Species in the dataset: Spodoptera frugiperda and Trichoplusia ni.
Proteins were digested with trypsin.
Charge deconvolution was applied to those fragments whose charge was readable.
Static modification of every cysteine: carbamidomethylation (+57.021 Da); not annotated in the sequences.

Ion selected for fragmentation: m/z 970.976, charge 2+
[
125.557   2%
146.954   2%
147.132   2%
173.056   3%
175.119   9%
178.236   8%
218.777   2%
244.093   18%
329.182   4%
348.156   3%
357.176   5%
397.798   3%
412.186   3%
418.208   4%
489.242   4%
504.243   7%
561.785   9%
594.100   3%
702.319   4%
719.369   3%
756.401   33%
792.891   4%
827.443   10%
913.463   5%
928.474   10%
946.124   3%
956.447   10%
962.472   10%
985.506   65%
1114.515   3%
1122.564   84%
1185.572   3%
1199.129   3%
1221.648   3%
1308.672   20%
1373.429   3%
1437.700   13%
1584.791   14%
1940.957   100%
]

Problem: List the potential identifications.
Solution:
* N[Deamidated]GALFESVHGTAPGIAGADR (confidence 99%)

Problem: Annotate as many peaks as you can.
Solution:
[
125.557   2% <none>
146.954   2% <none>
147.132   2% <none>
173.056   3% <b2+>
175.119   9% <y1+>
178.236   8% <none>
218.777   2% <none>
244.093   18% <b3+>
329.182   4% <a4+>
348.156   3% <none>
357.176   5% <b4+>
397.798   3% <none>
412.186   3% <none>
418.208   4% <y4+>
489.242   4% <y5+>
504.243   7% <b5+>
561.785   9% <y12++>
594.100   3% <none>
702.319   4% <b7-H2O+>
719.369   3% <none>
756.401   33% <y8+>
792.891   4% <y16++>
827.443   10% <y9+>
913.463   5% <y19++>
928.474   10% <y10+>
946.124   3% <none>
956.447   10% <b9+>
962.472   10% <precursor-NH3++>
985.506   65% <y11+>
1114.515   3% <b11+>
1122.564   84% <y12+>
1185.572   3% <none>
1199.129   3% <none>
1221.648   3% <y13+>
1308.672   20% <y14+>
1373.429   3% <none>
1437.700   13% <y15+>
1584.791   14% <y16+>
1940.957   100% <precursor+>
]

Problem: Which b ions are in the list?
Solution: b2, b3, b4, b5, b9 and b11.

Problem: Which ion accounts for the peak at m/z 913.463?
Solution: mz=913.463; ion=y19++; description=the last 19 residues (GALFESVHGTAPGIAGADR), charge 2+

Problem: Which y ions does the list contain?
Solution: y1, y4, y5, y8, y9, y10, y11, y12, y13, y14, y15, y16 and y19.